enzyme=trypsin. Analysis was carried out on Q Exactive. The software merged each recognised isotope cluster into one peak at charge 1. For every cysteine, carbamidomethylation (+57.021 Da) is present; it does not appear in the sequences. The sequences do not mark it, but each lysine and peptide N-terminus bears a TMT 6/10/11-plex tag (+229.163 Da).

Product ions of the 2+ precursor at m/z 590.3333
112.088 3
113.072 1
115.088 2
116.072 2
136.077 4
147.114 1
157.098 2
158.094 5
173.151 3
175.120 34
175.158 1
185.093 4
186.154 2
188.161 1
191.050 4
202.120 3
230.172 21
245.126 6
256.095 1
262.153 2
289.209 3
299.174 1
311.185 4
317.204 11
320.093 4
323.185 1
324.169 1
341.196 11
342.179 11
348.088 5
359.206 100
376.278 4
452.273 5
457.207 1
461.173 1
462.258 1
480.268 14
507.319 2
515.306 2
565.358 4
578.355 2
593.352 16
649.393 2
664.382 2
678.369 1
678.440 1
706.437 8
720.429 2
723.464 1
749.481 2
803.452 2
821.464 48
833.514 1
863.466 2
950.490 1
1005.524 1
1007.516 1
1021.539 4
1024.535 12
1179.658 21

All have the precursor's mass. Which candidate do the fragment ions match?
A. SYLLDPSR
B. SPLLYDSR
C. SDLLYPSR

Choice A, SYLLDPSR. A count of matched b and y ions gives 9 for A, 4 for B and 6 for C.

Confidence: very strong
Peak identities:
  112.088 imm R-NH3
  136.077 imm Y
  157.098 PS-CO internal
  158.094 y1-NH3+
  175.120 y1+
  185.093 PS internal
  230.172 tag ion
  245.126 y2-NH3+
  262.153 y2+
  289.209 a1+
  317.204 b1+
  341.196 y3-H2O+
  342.179 y3-NH3+
  359.206 y3+
  452.273 a2+
  457.207 y4-NH3+
  462.258 b2-H2O+
  480.268 b2+
  565.358 a3+
  593.352 b3+
  678.440 a4+
  706.437 b4+
  803.452 b5-H2O+
  821.464 b5+
  863.466 y7+
  1179.658 p+